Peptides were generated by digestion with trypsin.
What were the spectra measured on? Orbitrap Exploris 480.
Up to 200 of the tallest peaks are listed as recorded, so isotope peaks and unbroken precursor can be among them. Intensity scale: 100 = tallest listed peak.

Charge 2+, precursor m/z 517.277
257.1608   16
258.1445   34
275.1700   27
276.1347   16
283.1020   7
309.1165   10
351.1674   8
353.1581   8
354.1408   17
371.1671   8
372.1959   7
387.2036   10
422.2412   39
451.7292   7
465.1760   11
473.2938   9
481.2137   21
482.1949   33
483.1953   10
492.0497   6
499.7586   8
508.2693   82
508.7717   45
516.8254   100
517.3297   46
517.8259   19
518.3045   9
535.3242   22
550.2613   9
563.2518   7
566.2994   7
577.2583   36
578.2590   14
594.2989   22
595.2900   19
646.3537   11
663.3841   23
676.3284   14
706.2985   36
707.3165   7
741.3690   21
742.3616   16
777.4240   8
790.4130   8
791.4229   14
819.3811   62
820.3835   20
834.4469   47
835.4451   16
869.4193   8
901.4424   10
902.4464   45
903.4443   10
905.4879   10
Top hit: QAGNQLFQK - confident
Mods: none; Formula: C45H72N14O14; Share of listed intensity explained: 51%; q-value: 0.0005; Order not fixed by the main ion series: Q8-K9
Explained peaks: 508.2693 -> p-H2O^2+, 834.4469 -> y7, 508.7717 -> p-H2O^2+ isotope, 422.2412 -> y3, 258.1445 -> y2-NH3, 482.1949 -> b5-NH3, 275.1700 -> y2, 663.3841 -> y5, 535.3242 -> y4, 594.2989 -> b6-H2O, 481.2137 -> b5-H2O, 741.3690 -> b7-H2O, 595.2900 -> b6-NH3, 354.1408 -> b4-NH3, 835.4451 -> y7 isotope, 742.3616 -> b7-NH3, 257.1608 -> y2-H2O, 276.1347 -> internal-FQ, 646.3537 -> y5-NH3, 905.4879 -> y8, 483.1953 -> b5-NH3 isotope, 869.4193 -> b8-H2O, 353.1581 -> b4-H2O, 371.1671 -> b4, 777.4240 -> y6